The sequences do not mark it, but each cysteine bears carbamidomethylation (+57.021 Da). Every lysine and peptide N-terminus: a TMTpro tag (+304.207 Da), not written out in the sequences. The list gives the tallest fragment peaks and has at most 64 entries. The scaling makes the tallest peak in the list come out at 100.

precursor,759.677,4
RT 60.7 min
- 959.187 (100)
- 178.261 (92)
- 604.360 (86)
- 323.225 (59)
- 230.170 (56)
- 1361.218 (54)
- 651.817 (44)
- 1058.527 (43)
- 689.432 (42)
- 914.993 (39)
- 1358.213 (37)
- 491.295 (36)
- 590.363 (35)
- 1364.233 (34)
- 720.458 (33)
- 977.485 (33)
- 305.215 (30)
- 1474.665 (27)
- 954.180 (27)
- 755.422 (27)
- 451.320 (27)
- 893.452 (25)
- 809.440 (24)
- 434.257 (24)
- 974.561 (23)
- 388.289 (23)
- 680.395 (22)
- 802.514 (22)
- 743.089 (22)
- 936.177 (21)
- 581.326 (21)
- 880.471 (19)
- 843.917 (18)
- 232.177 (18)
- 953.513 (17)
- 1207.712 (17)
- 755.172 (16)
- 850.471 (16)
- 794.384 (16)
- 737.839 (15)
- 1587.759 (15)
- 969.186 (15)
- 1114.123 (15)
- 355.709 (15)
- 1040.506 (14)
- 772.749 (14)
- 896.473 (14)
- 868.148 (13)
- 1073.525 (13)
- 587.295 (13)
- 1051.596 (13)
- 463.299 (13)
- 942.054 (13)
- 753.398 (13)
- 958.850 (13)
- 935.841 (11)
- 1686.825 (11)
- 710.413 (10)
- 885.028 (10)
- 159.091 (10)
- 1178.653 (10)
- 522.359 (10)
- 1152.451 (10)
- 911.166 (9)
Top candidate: EFVEACLNKEPSFRPTAK
Match confidence: confident, 99%
Calculated monoisotopic mass: 3034.6732 Da
Explained intensity: 34%
Bonds covered: 13 of 17
Stretches of unproven order: P11-R14, P15-T16
Explained peaks:
intact tag	305.215
b1+	434.257
y1+	451.320
y2+	522.359
b2+	581.326
y10+++	590.363
y8++	604.360
b3+	680.395
y4+	720.458
y14+++	743.089
prec-H2O++++	755.172
prec-NH3++++	755.422
b14+++	772.749
b4+	809.440
b9++	850.471
y17+++	868.148
b5+	880.471
y10++	885.028
b10++	914.993
y11++	942.054
b6+	1040.506
y14++	1114.123
y15++	1178.653
y8+	1207.712

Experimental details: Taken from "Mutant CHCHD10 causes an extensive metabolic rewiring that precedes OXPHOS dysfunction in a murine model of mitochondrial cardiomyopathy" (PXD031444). Taxon: Mus musculus. Conditions of this sample: material: heart. Proteins were cut into peptides with trypsin. MS/MS on Orbitrap Fusion Lumos, fragmentation by HCD.